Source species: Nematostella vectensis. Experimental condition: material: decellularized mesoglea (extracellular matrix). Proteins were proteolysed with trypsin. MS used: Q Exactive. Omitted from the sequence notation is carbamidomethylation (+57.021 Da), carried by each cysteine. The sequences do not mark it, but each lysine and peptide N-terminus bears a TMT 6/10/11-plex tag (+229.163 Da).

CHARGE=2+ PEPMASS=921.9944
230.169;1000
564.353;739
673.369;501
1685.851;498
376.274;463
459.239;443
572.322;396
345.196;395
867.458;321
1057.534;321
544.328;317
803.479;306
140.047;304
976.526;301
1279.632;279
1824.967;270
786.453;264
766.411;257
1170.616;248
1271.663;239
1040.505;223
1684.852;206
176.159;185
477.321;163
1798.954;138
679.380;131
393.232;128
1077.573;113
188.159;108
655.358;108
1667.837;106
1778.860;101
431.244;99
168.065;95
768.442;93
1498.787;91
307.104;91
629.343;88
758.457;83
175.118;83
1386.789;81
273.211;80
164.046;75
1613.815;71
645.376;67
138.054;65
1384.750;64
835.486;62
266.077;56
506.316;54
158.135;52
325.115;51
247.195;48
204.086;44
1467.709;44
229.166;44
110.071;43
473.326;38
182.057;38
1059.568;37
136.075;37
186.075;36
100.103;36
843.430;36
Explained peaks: y1 +K 376.274 | y2 +T 477.321 | y3 +S 564.353 | y4 +D 679.380 | y5 +S 766.411 | y6 +T 867.458 | y7 +W(+3.99) 1057.534 | y8 +L 1170.616 | y9 +T 1271.663 | y10 +L 1384.750 | y11 +N 1498.787 | b1 +D 345.196 | b2 +N 459.239 | b3 +L 572.322 | b4 +T 673.369 | b5 +L 786.453 | b6 +W(+3.99) 976.526 | b7 +T 1077.573 | b9 +SD 1279.632 | b11 +ST 1467.709 | y7-NH3 1040.505 | b4-H2O 655.358 | b5-H2O 768.442 | b7-H2O 1059.568 | a2 431.244 | a3 544.328 | a4 645.376 | a5 758.457 | intact tag 230.169
Peptide call: DNLTLW(+3.99)TSDSTK
Confidence in the match: 90%
PTMs: oxidation to kynurenine on W6
Chemical formula: C74[13C]8H133N17[15N]2O28
Error: -1.8 ppm
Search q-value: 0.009
From protein: 14-3-3 domain-containing protein (NEMVEDRAFT_v1g104509, A7S4S2)
Position in protein: 226-237
Protein's organism: Nematostella vectensis
Precursor neutral mass: 1841.974 Da
Residues whose order the peaks leave open: none